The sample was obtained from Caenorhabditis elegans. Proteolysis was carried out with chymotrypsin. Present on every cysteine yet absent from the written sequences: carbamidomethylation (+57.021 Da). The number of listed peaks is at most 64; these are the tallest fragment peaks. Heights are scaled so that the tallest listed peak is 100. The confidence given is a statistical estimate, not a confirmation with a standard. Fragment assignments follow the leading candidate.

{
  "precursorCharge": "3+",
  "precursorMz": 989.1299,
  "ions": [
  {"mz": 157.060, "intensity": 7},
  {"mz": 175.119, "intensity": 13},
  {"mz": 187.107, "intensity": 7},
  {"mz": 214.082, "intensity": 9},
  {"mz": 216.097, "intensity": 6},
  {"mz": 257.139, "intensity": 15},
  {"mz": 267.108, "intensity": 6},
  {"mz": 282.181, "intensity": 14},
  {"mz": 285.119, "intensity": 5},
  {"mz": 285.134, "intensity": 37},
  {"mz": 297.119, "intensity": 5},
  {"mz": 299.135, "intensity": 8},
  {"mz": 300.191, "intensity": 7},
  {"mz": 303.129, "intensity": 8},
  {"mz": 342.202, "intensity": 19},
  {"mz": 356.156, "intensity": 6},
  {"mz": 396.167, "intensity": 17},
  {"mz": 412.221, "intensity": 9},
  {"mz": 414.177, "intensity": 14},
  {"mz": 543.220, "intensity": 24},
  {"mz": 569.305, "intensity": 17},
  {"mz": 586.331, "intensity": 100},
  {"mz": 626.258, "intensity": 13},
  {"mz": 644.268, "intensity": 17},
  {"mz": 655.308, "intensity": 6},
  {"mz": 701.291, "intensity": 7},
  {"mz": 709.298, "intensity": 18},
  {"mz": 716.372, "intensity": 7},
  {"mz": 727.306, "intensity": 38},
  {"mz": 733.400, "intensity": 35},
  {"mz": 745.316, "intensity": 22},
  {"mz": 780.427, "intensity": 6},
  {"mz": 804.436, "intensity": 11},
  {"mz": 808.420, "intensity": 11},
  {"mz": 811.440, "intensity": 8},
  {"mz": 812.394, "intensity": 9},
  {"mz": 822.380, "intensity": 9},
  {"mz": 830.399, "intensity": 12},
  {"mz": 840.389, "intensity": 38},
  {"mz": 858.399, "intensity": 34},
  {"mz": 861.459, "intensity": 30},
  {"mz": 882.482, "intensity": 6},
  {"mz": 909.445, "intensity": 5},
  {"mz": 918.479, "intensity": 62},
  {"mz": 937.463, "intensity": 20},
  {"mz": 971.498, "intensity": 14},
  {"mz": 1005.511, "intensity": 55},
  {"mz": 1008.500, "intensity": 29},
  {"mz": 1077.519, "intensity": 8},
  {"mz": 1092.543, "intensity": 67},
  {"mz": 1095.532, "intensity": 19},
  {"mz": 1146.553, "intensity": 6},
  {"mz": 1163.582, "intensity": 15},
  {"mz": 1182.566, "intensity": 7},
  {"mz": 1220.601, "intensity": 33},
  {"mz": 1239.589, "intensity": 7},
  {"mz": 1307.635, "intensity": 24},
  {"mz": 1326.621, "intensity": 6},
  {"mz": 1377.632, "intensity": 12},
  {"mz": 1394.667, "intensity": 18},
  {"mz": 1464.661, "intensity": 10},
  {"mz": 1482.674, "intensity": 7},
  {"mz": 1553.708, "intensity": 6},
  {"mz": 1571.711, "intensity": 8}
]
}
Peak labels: 175.119 is y1 +R, 586.331 is y5, 733.400 is y6 +F, 804.436 is y7 +A, 861.459 is y8 +G, 918.479 is y9 +G, 1005.511 is y10 +S, 1092.543 is y11 +S, 1163.582 is y12 +A, 1220.601 is y13 +G, 1307.635 is y14 +S, 1394.667 is y15 +S, 187.107 is b2 +VS, 300.191 is b3 +I, 808.420 is b7, 937.463 is b8 +E, 1008.500 is b9 +A, 1095.532 is b10 +S, 1182.566 is b11 +S, 1239.589 is b12 +G, 1326.621 is b13 +S, 1571.711 is b16 +SSA, 569.305 is y5-17, 716.372 is y6-17, 1146.553 is y12-17, 1377.632 is y15-17, 282.181 is b3-18, 1077.519 is b10-18, 1482.674 is b15-18, 1553.708 is b16-18, 780.427 is a7, 216.097 is internal-SGA, 267.108 is internal-EH, 299.135 is internal-PSN, 303.129 is internal-ASSG, 412.221 is internal-PSNI
Ranked matches:
1. VSILEEHEASSGSSSASSGASSGGAFPSNIR (confidence 0.99)
Chemical formula: C121H193N37O50; Theoretical neutral mass: 2964.3697 Da; Matched intensity: 63%; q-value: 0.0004; Protein: SCP2 domain-containing protein (dhs-28, Q21481); Organism: Caenorhabditis elegans; Residues the ladder does not order: V1-S2, L4-H7, S14-A16, P27-I30